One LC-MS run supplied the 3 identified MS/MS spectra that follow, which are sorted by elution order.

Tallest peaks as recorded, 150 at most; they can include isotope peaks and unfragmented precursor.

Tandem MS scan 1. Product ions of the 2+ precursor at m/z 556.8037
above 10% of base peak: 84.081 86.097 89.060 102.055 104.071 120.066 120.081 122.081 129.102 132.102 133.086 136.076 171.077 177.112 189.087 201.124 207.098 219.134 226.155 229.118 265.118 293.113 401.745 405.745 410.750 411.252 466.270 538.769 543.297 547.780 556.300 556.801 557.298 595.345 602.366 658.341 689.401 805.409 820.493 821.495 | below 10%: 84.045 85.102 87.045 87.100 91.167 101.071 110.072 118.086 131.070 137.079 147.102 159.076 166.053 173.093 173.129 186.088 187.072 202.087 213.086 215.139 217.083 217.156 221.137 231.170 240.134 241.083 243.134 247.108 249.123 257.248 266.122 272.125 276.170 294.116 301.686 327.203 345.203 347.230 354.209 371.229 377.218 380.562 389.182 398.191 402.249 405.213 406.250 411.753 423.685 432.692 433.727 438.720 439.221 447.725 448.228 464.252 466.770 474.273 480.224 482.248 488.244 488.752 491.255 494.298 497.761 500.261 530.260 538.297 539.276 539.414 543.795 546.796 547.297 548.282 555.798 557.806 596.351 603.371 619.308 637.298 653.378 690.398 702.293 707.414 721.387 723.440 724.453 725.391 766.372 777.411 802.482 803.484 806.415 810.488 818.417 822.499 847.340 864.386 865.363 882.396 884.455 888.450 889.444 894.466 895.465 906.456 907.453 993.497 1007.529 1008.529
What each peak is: immonium E-H2O at 84.045, immonium K-NH3 at 84.081, immonium L/I at 86.097, immonium L/I+i at 87.100, immonium E at 102.055, immonium F at 120.081, y1 at 132.102, immonium Y at 136.076, immonium Y+i at 137.079, y2-H2O at 201.124, y2 at 219.134, int PK at 226.155, int TF at 249.123, a2 at 265.118, a2+i at 266.122, int FK at 276.170, b2 at 293.113, b2+i at 294.116, int PKT at 327.203, y3 at 347.230, int KTF at 377.218, y7-H2O²⁺ at 401.745, y7-H2O²⁺+i at 402.249, y7²⁺ at 410.750, y7²⁺+i at 411.252, y7²⁺+2i at 411.753, int TFKS at 464.252, y8-H2O²⁺ at 466.270, y8-H2O²⁺+i at 466.770, int PKTF at 474.273, b8-H2O²⁺ at 482.248, b8²⁺ at 491.255, y4 at 494.298, precursor²⁺ at 556.801, precursor²⁺+i at 557.298, y5 at 595.345, y5+i at 596.351, int PKTFK at 602.366, int PKTFK+i at 603.371, b5 at 619.308, int PKTFKS at 689.401, y6 at 723.440, b6 at 766.372, y7-H2O at 802.482, y7-H2O+i at 803.484, y7 at 820.493, y7+i at 821.495, y7+2i at 822.499, b7 at 894.466, b7+i at 895.465
Match: YEPKTFKSL
Conf.: very strong
Theoretical neutral mass: 1111.5914 Da
Precursor mass error: +1.3 ppm
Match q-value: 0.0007

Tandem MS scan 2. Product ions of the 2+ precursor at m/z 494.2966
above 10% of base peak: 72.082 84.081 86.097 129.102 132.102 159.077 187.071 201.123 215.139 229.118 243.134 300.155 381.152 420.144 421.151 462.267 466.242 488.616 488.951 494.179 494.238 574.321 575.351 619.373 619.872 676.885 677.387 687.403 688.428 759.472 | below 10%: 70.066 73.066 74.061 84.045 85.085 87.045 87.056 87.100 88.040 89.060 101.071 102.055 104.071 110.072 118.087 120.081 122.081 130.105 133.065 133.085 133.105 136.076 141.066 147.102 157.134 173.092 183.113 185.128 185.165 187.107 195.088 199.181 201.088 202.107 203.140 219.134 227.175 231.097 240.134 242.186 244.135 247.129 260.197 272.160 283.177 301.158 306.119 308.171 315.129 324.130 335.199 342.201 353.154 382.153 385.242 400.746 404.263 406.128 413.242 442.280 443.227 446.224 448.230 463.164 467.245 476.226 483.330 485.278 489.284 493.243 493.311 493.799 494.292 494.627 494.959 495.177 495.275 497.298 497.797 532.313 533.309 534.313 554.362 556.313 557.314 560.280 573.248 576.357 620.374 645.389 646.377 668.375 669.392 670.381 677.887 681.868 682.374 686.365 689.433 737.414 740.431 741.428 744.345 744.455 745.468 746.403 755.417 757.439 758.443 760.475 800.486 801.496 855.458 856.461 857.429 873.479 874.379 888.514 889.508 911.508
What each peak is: immonium V at 72.082, immonium T at 74.061, immonium E-H2O at 84.045, immonium L/I at 86.097, immonium L/I+i at 87.100, immonium E at 102.055, y1 at 118.087, a2 at 201.123, y2 at 219.134, b2 at 229.118, a3 at 272.160, b3 at 300.155, b3+i at 301.158, a4 at 385.242, b4 at 413.242, y4 at 462.267, precursor²⁺ at 494.292, y5 at 575.351, y5+i at 576.357, y7 at 759.472, y7+i at 760.475, y8 at 888.514
Match: VEALLSRTV
Conf.: very strong
Theoretical neutral mass: 986.5760 Da
Precursor mass error: +2.6 ppm
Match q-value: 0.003
Probably mixed in: GELLKQADL (2+), giving y1 at 132.102, b2 at 187.071, y2 at 247.129, y4 at 446.224, y5 at 574.321, b6 at 669.392, y6 at 687.403, b7 at 740.431, y7 at 800.486, b8 at 855.458

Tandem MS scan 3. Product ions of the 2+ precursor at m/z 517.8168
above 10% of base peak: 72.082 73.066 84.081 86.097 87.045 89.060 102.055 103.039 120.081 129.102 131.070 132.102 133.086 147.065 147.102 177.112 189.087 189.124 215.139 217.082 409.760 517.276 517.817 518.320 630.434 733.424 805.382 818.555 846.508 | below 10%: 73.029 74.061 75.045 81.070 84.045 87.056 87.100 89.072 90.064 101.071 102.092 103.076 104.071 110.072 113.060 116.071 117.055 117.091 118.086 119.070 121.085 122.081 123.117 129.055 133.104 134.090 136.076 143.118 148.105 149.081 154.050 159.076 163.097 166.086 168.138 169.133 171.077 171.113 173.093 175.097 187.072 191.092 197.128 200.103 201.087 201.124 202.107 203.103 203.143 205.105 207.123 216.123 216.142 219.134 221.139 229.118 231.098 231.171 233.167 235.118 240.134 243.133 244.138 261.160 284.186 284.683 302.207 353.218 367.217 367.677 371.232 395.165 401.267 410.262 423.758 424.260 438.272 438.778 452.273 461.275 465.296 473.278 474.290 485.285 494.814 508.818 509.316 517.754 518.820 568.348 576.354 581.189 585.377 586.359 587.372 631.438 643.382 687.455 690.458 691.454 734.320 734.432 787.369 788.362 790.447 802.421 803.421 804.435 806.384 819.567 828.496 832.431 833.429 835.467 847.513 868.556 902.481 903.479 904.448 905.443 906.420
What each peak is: immonium E-H2O at 84.045, immonium K-NH3 at 84.081, immonium L/I at 86.097, immonium L/I+i at 87.100, immonium E at 102.055, immonium F at 120.081, immonium F+i at 121.085, y1 at 132.102, y1+i at 133.104, y2-H2O at 171.113, a2 at 189.087, y2 at 189.124, b2 at 217.082, y3 at 302.207, b6²⁺ at 367.217, y7-NH3²⁺ at 401.267, b7²⁺ at 423.758, b7²⁺+i at 424.260, b8²⁺ at 452.273, y8-H2O²⁺ at 465.296, b4 at 473.278, precursor-H2O²⁺ at 508.818, precursor-H2O²⁺+i at 509.316, precursor²⁺ at 517.817, precursor²⁺+i at 518.320, precursor²⁺+2i at 518.820, b5-H2O at 568.348, b5 at 586.359, y6 at 690.458, b6 at 733.424, b6+i at 734.432, y7 at 818.555, b7-H2O at 828.496, b7 at 846.508, b7+i at 847.513
Match: SEKKIFIGL
Conf.: very strong
Theoretical neutral mass: 1033.6172 Da
Precursor mass error: +1.8 ppm
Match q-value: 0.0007

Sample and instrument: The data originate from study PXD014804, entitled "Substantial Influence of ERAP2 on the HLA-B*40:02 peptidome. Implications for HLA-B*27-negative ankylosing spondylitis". Taxon: Homo sapiens. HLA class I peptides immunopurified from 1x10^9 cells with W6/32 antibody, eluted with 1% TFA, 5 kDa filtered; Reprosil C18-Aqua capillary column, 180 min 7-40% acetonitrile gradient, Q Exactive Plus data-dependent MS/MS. No protease step here; the peptides were measured undigested. Fragmentation | HCD.